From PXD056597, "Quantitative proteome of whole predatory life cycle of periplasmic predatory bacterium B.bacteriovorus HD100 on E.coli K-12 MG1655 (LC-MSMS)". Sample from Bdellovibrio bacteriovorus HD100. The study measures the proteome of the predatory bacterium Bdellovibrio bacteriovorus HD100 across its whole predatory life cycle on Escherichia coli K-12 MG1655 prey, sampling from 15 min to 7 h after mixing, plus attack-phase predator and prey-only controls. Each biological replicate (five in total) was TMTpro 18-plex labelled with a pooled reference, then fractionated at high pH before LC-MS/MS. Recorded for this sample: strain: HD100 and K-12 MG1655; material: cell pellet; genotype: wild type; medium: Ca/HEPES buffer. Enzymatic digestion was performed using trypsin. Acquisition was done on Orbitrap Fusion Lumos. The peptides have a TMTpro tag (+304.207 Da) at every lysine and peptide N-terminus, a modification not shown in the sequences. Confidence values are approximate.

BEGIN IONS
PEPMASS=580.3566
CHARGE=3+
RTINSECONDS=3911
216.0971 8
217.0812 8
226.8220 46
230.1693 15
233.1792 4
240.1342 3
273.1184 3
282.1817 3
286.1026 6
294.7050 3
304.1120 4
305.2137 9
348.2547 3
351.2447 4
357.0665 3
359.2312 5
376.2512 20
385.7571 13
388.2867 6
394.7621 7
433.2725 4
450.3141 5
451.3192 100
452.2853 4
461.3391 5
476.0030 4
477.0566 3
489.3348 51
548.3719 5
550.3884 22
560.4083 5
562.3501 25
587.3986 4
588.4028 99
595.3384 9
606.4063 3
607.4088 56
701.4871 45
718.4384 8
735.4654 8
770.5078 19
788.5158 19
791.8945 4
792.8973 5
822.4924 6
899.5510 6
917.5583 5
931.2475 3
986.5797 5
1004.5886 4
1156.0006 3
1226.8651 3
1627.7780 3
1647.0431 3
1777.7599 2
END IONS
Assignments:
mz,ion
451.3192,y1 +K
550.3884,y2 +V
607.4088,y3 +G
735.4654,y4 +Q
822.4924,y5 +S
376.2512,b1 +A
489.3348,b2 +L
588.4028,b3 +V
701.4871,b4 +L
788.5158,b5 +S
917.5583,b6 +E
1004.5886,b7 +S
718.4384,y4-NH3
770.5078,b5-H2O
899.5510,b6-H2O
986.5797,b7-H2O
348.2547,a1
461.3391,a2
560.4083,a3
216.0971,int. SQ
217.0812,int. SE
273.1184,int. SQG
286.1026,int. SES-H2O
304.1120,int. SES
305.2137,intact tag
Candidate: ALVLSESQGVK (confidence 0.99)
Modified residues: only the fixed ones
Theoretical neutral mass: 1738.0486 Da
Bond coverage: 10 of 10
Taxon: Bdellovibrio bacteriovorus
Neutral mass: 1738.048 Da
Order not fixed by the main ion series: none